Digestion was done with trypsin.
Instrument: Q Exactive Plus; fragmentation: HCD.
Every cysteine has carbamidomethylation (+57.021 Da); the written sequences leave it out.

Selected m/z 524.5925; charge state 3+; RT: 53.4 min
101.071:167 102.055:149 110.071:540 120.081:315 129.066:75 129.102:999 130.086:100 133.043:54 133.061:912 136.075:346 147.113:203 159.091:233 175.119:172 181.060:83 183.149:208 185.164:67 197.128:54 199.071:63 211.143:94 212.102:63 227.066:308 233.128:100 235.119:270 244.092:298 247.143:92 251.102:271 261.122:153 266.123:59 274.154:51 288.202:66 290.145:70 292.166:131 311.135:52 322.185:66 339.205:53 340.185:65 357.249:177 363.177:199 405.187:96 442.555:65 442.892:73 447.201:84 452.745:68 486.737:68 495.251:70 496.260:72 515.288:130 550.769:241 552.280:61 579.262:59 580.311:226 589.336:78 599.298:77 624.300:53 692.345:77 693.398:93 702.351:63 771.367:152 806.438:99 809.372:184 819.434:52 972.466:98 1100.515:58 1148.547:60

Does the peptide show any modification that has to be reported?
No modifications to list.

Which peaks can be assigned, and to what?
y1 +N (133.061); b2 +KY (292.166); b4 +PY (552.280); b7 +WPH (972.466); b7++ (486.737); b8 +Q (1100.515); b8++ (550.769); b9++ +P (599.298); y2-H2O (244.092); b2-H2O (274.154); internal QPI (339.205); internal PIE (340.185); internal PHQ (363.177); internal PYW (447.201); internal PHQPIE (702.351); internal PYWPHQ (809.372); Q immonium (101.071); E immonium (102.055); H immonium (110.071); Y immonium (136.075); W immonium (159.091)

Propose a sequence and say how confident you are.
KYPYWPHQPIEN
Conf.: 99%

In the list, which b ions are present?
b2, b4, b7, b8 and b9.

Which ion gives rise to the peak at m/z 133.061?
m/z 133.061 is due to y1, that is, the last residue (N), charge 1+.

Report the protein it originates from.
ATP synthase peripheral stalk subunit d, mitochondrial (ATP5PD, O75947), residues 149 to 160.

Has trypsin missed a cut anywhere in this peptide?
Total missed: 1 (after K1).